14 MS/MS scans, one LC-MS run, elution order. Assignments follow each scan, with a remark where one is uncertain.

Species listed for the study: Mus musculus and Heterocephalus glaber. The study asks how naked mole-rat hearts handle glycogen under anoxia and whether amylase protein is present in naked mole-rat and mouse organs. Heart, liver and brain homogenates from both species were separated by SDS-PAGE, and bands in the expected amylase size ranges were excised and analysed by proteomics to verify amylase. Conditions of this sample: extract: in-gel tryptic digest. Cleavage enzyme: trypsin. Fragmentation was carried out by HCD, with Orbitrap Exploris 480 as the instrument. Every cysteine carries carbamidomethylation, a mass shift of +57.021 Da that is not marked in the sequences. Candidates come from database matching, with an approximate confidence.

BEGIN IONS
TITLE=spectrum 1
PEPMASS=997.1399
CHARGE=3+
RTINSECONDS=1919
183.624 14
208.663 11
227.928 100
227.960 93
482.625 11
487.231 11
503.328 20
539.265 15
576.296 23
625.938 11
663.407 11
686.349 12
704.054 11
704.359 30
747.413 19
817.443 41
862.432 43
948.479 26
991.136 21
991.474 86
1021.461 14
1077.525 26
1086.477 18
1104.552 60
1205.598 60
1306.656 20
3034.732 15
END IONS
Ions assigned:
503.33 → y4
747.41 → y6 +ED
862.43 → y7 +D
991.47 → y8 +E
1104.55 → y9 +I
1205.60 → y10 +T
1306.66 → y11 +T
1086.48 → y19++
576.30 → b6
704.36 → b7 +Q
817.44 → b8 +L
948.48 → b9 +M
1077.53 → b10 +E
539.27 → b10++
487.23 → y8-H2O++
686.35 → b7-H2O
991.14 → p-NH3+++
Proposed sequence: KSSSSVQLMESSESTNTTIEDEDTKVR selected as M+1
Assignment confidence: 90%
Theoretical neutral mass: 2987.3877 Da | Bond coverage: 12 of 26 | Order not shown by the fragments: K1-V6, S11-N16, E22-D23, T24-R27

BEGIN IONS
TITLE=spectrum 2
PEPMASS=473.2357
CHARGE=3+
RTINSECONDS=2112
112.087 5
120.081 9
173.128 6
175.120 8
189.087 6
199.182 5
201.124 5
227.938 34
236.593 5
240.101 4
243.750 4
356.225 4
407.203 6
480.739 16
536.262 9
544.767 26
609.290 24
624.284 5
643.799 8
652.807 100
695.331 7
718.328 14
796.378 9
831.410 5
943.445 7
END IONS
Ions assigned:
175.12 → y1 +R
407.20 → y6++
480.74 → y7++ +F
544.77 → y8++ +Q
609.29 → y9++ +E
652.81 → y10++ +S
201.12 → b2 +IS
624.28 → y4-NH3
695.33 → y5-NH3
796.38 → y6-NH3
943.45 → y7-NH3
536.26 → y8-NH3++
643.80 → y10-H2O++
173.13 → a2
112.09 → imm(R-NH3)
120.08 → imm(F)
Proposed sequence: ISEQFTAM(diox)FRR
Assignment confidence: 80%

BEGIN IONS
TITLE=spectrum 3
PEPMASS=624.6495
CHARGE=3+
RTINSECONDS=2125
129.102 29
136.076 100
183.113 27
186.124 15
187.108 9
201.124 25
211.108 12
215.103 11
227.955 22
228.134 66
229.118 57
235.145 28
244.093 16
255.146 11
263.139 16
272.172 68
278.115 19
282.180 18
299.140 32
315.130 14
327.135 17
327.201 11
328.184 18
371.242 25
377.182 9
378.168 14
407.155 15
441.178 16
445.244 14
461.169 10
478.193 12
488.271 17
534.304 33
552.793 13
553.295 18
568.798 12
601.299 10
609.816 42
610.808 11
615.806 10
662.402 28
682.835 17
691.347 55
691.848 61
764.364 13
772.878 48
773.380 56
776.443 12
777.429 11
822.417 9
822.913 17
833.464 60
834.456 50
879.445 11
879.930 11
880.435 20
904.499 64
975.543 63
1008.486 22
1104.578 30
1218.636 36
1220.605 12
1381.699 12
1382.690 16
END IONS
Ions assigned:
272.17 → y2 +PR
371.24 → y3 +V
186.12 → y3++
534.30 → y4 +Y
662.40 → y5 +K
776.44 → y6 +N
833.46 → y7 +G
904.50 → y8 +A
975.54 → y9 +A
488.27 → y9++
1104.58 → y10 +E
552.79 → y10++
1218.64 → y11 +N
609.82 → y11++
1381.70 → y12 +Y
691.35 → y12++
772.88 → y13++ +Y
822.42 → y14++ +V
879.93 → y15++ +N(deam)
229.12 → b2 +IN(deam)
328.18 → b3 +V
255.15 → y2-NH3
601.30 → y11-NH3++
682.84 → y12-NH3++
764.36 → y13-NH3++
211.11 → b2-H2O
201.12 → a2
187.11 → internal-N(deam)V-CO
215.10 → internal-N(deam)V
235.15 → internal-VY-CO
244.09 → internal-NE
263.14 → internal-VY
278.12 → internal-YN
299.14 → internal-YY-CO
315.13 → internal-NEA
327.14 → internal-YY
378.17 → internal-N(deam)VY
407.16 → internal-YNE
441.18 → internal-YYN
478.19 → internal-YNEA
136.08 → imm(Y)
691.85 → y12++ isotope
773.38 → y13++ isotope
822.91 → y14++ isotope
880.44 → y15++ isotope
Proposed sequence: IN(deam)VYYNEAAGNKYVPR
Assignment confidence: 80%

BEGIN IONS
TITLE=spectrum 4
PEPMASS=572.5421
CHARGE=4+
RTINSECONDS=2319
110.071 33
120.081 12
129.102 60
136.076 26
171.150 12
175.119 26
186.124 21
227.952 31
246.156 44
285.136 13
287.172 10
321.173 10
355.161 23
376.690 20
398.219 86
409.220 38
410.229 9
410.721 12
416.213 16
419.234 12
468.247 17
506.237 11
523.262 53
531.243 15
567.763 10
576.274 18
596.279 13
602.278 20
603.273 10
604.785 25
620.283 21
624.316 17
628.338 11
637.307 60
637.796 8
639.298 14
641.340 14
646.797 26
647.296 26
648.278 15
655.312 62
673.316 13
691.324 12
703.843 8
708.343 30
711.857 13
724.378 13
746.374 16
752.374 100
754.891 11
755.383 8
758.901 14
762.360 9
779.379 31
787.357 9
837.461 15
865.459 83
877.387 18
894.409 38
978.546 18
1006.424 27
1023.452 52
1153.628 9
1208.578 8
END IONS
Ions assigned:
175.12 → y1 +R
246.16 → y2 +A
409.22 → y3 +Y
523.26 → y4 +N
637.31 → y5 +N
708.34 → y6 +A
779.38 → y7 +A
894.41 → y8 +D
1023.45 → y9 +E
576.27 → y10++ +K
1208.58 → y11 +G
604.79 → y11++
655.31 → y12++ +T
711.86 → y13++ +I
398.22 → b3 +LFH
624.32 → b5 +PE
752.37 → b6 +Q
376.69 → b6++
865.46 → b7 +L
978.55 → b8 +I
754.89 → b13++
506.24 → y4-NH3
620.28 → y5-NH3
691.32 → y6-NH3
762.36 → y7-NH3
877.39 → y8-NH3
1006.42 → y9-NH3
567.76 → y10-NH3++
596.28 → y11-NH3++
646.80 → y12-NH3++
746.37 → b13-NH3++
724.38 → a6
837.46 → a7
186.12 → internal-GK
285.14 → internal-FH
287.17 → internal-TGK
355.16 → internal-PEQ
416.21 → internal-TGKE
468.25 → internal-PEQL
110.07 → imm(H)
120.08 → imm(F)
136.08 → imm(Y)
647.30 → y12-NH3++ isotope
Proposed sequence: LFHPEQLITGKEDAANNYAR
Assignment confidence: 99%
Theoretical neutral mass: 2286.1393 Da | Mass error: +0.0 ppm | Bond coverage: 16 of 19 | Order not shown by the fragments: L1-H3, P4-E5

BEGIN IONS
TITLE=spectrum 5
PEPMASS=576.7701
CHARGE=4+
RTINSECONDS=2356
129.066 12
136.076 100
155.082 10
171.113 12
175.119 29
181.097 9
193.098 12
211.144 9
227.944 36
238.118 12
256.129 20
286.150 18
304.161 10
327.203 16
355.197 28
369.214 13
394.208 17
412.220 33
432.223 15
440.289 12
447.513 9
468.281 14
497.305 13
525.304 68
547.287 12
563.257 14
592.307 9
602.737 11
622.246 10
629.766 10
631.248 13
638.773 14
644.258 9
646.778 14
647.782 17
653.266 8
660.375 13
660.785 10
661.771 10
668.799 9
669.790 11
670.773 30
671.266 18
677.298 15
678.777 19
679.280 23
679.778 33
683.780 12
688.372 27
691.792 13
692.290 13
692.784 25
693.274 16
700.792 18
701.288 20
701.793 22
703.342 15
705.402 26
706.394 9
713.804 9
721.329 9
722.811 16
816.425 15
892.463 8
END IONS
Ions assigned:
175.12 → y1 +R
304.16 → y2 +E
432.22 → y3 +Q
563.26 → y4 +M
721.33 → y6 +GT
211.14 → b2 +IP
369.21 → b4 +SA
468.28 → b5 +V
525.30 → b6 +G
688.37 → b7 +Y
816.43 → b8 +Q
286.15 → y2-H2O
440.29 → a5
497.31 → a6
660.38 → a7
238.12 → internal-PSA-H2O
256.13 → internal-PSA
355.20 → internal-PSAV
412.22 → internal-PSAVG
136.08 → imm(Y)
Proposed sequence: IPSAVGYQPTLATDM(ox)GTMQER plus a sodium ion in place of a proton (+21.982 Da), site not determined
Assignment confidence: 90%

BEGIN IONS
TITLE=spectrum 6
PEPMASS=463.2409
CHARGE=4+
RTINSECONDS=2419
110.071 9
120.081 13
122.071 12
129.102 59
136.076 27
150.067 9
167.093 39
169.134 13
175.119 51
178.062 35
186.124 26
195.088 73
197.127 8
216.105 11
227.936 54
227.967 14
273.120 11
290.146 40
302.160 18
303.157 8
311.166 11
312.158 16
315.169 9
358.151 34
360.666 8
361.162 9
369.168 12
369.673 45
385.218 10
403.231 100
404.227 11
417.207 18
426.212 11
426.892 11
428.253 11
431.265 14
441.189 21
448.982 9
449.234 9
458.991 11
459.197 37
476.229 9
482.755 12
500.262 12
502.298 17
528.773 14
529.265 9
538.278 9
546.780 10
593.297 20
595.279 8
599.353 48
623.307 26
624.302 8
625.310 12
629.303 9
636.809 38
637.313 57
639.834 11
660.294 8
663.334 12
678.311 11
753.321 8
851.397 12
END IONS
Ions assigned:
175.12 → y1 +R
290.15 → y2 +D
403.23 → y3 +L
502.30 → y4 +V
599.35 → y5 +P
369.67 → y6++ +D(al)
426.21 → y7++ +I
482.76 → y8++ +I
639.83 → y11++ +GKE
426.89 → y11+++
448.98 → y15++++
195.09 → b2 +GH
358.15 → b3 +Y
459.20 → b4 +T
629.30 → b6 +IG
500.26 → b9++ +KEI
273.12 → y2-NH3
385.22 → y3-H2O
360.67 → y6-H2O++
361.16 → y6-NH3++
417.21 → y7-H2O++
538.28 → y9-H2O++
441.19 → b4-H2O
167.09 → a2
169.13 → internal-PV-CO
186.12 → internal-GK
197.13 → internal-PV
428.25 → internal-IGKE
110.07 → imm(H)
136.08 → imm(Y)
449.23 → y15++++ isotope
Proposed sequence: GHYTIGKEIIDPVLDR, carrying an aluminium ion in place of three protons (+23.958 Da) at an undetermined site
Assignment confidence: 90%

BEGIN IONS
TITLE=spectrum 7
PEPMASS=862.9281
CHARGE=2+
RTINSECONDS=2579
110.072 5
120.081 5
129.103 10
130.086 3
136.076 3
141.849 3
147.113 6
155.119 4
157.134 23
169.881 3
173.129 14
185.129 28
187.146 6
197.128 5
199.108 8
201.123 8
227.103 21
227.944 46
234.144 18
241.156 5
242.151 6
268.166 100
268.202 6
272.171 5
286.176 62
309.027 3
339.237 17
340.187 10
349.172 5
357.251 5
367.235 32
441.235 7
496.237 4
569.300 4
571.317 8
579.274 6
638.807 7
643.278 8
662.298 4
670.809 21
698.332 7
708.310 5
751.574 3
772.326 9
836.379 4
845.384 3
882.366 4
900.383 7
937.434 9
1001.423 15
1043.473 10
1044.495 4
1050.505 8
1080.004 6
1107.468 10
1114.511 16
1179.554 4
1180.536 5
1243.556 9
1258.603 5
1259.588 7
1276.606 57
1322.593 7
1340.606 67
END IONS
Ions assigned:
147.11 → y1 +K
234.14 → y2 +S
349.17 → y3 +D
496.24 → y4 +F
643.28 → y5 +M(ox)
772.33 → y6 +Q(deam)
900.38 → y7 +Q
1001.42 → y8 +T
1114.51 → y9 +L
1243.56 → y10 +E
1340.61 → y11 +P
670.81 → y11++
185.13 → b2 +AL
286.18 → b3 +T
129.10 → y1-H2O
130.09 → y1-NH3
836.38 → y7-CH4SO
882.37 → y7-H2O
937.43 → y8-CH4SO
1050.51 → y9-CH4SO
1179.55 → y10-CH4SO
1276.61 → y11-CH4SO
1322.59 → y11-H2O
638.81 → y11-CH4SO++
662.30 → y11-NH3++
268.17 → b3-H2O
367.24 → b4-H2O
157.13 → a2
173.13 → internal-TV-CO
197.13 → internal-VP
199.11 → internal-PE-CO
201.12 → internal-TV
227.10 → internal-PE
340.19 → internal-PEL
441.24 → internal-PELT
698.33 → internal-PELTQQ(deam)
120.08 → imm(F)
Proposed sequence: ALTVPELTQQ(deam)M(ox)FDSK
Assignment confidence: 90%
Also possible: ALTVPELTQ(deam)QM(ox)FDSK (10%)
Theoretical neutral mass: 1723.8339 Da | Mass error: +4.5 ppm | Bond coverage: 13 of 14 | Order not shown by the fragments: A1-L2

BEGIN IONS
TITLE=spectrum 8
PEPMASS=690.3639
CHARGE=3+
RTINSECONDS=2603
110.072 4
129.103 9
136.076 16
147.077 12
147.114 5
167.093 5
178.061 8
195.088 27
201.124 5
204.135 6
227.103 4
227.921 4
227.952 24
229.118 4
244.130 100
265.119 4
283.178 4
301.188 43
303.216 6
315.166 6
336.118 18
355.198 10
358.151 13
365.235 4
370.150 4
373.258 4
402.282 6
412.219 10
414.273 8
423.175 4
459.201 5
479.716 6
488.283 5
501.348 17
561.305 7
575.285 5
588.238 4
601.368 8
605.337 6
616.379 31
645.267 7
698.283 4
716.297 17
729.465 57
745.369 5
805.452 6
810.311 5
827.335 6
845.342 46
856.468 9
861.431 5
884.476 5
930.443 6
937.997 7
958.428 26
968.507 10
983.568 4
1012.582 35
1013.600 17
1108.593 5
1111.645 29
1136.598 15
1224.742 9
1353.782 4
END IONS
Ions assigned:
147.11 → y1 +K
303.22 → y2 +R
402.28 → y3 +V
501.35 → y4 +V
616.38 → y5 +D
729.47 → y6 +L
365.24 → y6++
1012.58 → y9 +DS(-h2o)V
1111.65 → y10 +V
1224.74 → y11 +L
1353.78 → y12 +E
856.47 → y16++
938.00 → y17++ +Y
195.09 → b2 +GH
358.15 → b3 +Y
459.20 → b4 +T
588.24 → b5 +E
645.27 → b6 +G
716.30 → b7 +A
845.34 → b8 +E
423.18 → b8++
958.43 → b9 +L
479.72 → b9++
129.10 → y1-H2O
698.28 → b7-H2O
827.34 → b8-H2O
167.09 → a2
201.12 → internal-LD-CO
229.12 → internal-LD
265.12 → internal-YT
110.07 → imm(H)
136.08 → imm(Y)
Proposed sequence: GHYTEGAELVDS(-h2o)VLDVVRK
Assignment confidence: 50%
Also possible: GHYTEGAELVD(-h2o)SVLDVVRK (40%)

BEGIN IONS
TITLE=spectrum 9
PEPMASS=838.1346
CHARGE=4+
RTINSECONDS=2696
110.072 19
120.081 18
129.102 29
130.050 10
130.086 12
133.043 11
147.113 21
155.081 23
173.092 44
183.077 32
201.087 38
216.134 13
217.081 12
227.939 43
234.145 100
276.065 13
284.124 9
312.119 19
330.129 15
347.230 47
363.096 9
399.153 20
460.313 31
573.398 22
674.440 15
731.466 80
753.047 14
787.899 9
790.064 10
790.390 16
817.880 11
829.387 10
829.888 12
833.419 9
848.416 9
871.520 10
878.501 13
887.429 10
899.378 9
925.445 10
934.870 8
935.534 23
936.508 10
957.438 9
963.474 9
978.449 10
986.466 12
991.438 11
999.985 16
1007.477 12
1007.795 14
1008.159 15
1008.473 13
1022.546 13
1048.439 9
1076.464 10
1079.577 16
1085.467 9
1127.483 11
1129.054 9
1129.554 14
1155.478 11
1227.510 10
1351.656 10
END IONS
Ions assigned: none
Proposed sequence: no confident match

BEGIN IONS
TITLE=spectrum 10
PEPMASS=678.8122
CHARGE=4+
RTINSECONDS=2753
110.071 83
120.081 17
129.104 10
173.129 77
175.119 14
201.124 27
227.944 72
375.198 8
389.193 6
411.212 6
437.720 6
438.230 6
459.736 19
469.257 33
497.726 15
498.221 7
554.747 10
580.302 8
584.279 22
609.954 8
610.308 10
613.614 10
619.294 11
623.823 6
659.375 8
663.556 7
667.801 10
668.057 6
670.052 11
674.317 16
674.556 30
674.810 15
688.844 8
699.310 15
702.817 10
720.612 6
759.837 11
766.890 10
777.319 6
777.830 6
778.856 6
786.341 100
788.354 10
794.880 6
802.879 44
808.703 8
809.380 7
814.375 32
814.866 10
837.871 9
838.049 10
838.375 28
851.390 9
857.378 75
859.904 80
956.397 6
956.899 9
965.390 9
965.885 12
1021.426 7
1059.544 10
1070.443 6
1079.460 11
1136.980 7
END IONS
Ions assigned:
175.12 → y1 +R
469.26 → y3 +FF
584.28 → y4 +D
699.31 → y5 +D
786.34 → y6 +S
857.38 → y7 +A
497.73 → y8++ +H
554.75 → y9++ +N
777.32 → y14++
1079.46 → y19++
814.38 → y22+++ +GII
838.05 → y23+++ +A
201.12 → b2 +TV
1070.44 → y19-H2O++
173.13 → a2
674.32 → p-H2O++++
674.56 → p-NH3++++
110.07 → imm(H)
120.08 → imm(F)
674.81 → p-NH3++++ isotope
Proposed sequence: TVAGIIVEPIQSEGGDNHASDDFFR with a calcium ion in place of two protons (+37.947 Da); the site is not settled
Assignment confidence: 90%

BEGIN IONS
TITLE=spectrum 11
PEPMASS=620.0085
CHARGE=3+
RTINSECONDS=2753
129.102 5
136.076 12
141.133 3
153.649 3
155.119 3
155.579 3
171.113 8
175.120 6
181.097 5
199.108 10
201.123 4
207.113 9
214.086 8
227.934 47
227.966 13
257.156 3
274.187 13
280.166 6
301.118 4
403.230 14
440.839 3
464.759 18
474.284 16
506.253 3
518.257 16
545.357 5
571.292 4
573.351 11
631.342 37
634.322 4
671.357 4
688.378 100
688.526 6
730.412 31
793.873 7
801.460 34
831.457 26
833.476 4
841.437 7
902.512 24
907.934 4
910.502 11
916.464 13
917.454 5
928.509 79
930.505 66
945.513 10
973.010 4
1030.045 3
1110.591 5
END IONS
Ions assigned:
175.12 → y1 +R
274.19 → y2 +V
403.23 → y3 +E
518.26 → y4 +D
631.34 → y5 +I
730.41 → y6 +V
831.46 → y7 +T
928.51 → y8 +P
464.76 → y8++
474.28 → b4
573.35 → b5 +V
688.38 → b6 +D
801.46 → b7 +L
930.51 → b8 +E
910.50 → y8-H2O
671.36 → b6-NH3
1110.59 → b10-H2O
545.36 → a5
902.51 → a8
171.11 → internal-AV
181.10 → internal-PT-H2O
199.11 → internal-PT
201.12 → internal-TV
Proposed sequence: RAVFVDLEPTVIDEVR
Assignment confidence: 99%
Theoretical neutral mass: 1856.9996 Da | Mass error: +2.2 ppm | Bond coverage: 12 of 15 | Order not shown by the fragments: R1-F4

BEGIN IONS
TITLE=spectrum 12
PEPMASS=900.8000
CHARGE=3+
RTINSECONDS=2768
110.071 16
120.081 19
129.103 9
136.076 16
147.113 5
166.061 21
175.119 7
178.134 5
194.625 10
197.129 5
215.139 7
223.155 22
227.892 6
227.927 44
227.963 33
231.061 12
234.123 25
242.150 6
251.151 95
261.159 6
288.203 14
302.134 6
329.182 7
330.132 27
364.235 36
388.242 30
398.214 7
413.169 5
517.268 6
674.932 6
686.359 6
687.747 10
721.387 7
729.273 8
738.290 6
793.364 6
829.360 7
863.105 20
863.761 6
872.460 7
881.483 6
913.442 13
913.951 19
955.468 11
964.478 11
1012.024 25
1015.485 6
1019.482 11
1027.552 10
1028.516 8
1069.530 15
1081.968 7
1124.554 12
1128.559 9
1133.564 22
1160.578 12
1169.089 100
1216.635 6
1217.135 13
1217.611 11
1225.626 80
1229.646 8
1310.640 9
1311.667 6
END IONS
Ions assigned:
175.12 → y1 +R
388.24 → y3 +GR
194.63 → y3++
1311.67 → y11
955.47 → y16++
1012.02 → y17++ +I
1069.53 → y18++ +D
1133.56 → y19++ +Q
1169.09 → y20++ +A
1225.63 → y21++ +I
863.11 → y22+++ +H
251.15 → b2 +LH
364.24 → b3 +I
517.27 → b9++
793.36 → y7-NH3
1124.55 → y19-H2O++
1160.58 → y20-NH3++
1216.64 → y21-H2O++
686.36 → b12-H2O++
223.16 → a2
242.15 → internal-LQ
261.16 → internal-LF
110.07 → imm(H)
120.08 → imm(F)
136.08 → imm(Y)
1217.14 → y21-H2O++ isotope
Proposed sequence: LHIAQDINQENLQLFLGSYN(deam)GRR
Assignment confidence: 90%
Theoretical neutral mass: 2699.3780 Da | Mass error: +0.1 ppm | Bond coverage: 11 of 22 | Order not shown by the fragments: N8-Q9, E10-L12, Q13-N20, G21-R22

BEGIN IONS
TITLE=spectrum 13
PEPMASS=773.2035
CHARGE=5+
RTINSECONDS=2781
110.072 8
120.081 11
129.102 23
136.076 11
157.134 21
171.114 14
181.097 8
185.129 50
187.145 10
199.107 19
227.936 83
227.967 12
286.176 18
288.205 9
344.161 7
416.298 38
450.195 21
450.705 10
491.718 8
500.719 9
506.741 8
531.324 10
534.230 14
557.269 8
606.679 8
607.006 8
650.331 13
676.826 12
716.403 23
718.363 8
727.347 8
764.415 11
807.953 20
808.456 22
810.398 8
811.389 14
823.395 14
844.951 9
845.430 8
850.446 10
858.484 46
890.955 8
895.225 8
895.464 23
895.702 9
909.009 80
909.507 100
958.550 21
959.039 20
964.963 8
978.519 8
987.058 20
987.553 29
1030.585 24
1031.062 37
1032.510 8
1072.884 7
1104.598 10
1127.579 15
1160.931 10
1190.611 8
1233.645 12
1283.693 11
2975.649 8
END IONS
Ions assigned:
416.30 → y3 +LRK
531.32 → y4 +D
716.40 → y6 +NA
807.95 → y14++
858.48 → y15++ +T
909.01 → y16++ +T
958.55 → y17++ +V
987.06 → y18++ +G
1030.59 → y19++ +S
1233.65 → y23++
185.13 → b2 +LA
286.18 → b3 +T
129.10 → y1-H2O
964.96 → b19-H2O++
157.13 → a2
110.07 → imm(H)
120.08 → imm(F)
136.08 → imm(Y)
808.46 → y14++ isotope
909.51 → y16++ isotope
987.55 → y18++ isotope
Proposed sequence: LATPTYGDLN(deam)HLVSATM(ox)SGVTTSLRFPGQLNADLRK
Assignment confidence: 35%

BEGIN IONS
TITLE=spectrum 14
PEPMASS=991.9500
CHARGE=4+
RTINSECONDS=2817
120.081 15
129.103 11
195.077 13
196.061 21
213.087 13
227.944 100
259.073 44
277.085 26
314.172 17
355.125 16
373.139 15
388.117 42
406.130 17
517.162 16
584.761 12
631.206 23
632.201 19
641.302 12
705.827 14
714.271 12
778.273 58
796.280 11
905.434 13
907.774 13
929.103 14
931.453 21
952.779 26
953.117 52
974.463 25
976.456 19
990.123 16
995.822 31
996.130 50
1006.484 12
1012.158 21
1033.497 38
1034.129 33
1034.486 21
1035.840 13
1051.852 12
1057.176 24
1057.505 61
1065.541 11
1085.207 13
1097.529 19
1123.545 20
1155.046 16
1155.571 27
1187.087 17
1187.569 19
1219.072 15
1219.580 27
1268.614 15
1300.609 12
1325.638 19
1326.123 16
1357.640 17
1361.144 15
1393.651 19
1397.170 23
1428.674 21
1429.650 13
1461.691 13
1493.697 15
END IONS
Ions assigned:
584.76 → y9++
641.30 → y10++ +I
705.83 → y11++ +E
1097.53 → y18++
1155.05 → y19++ +D
1219.07 → y20++ +Q
1300.61 → y21++ +Y
1357.64 → y22++ +N
905.43 → y22+++
929.10 → y23+++ +A
1428.67 → y24++ +A
952.78 → y24+++
1033.50 → y26+++ +LE
1057.18 → y27+++ +A
277.09 → b2 +EM(ox)
406.13 → b3 +E
796.28 → b6 +ENF
213.09 → b2-CH4SO
259.07 → b2-H2O
388.12 → b3-H2O
517.16 → b4-H2O
631.21 → b5-H2O
778.27 → b6-H2O
314.17 → internal-ALE
355.13 → internal-EEN-H2O
373.14 → internal-EEN
120.08 → imm(F)
953.12 → y24+++ isotope
1057.51 → y27+++ isotope
1219.58 → y20++ isotope
Proposed sequence: EM(ox)EENFALEAANYQDTIGRLQDEIQNM(diox)KEEMAR
Assignment confidence: 25%
Also possible: EM(ox)EENFALEAANYQDTIGRLQDEIQNMKEEM(diox)AR (10%)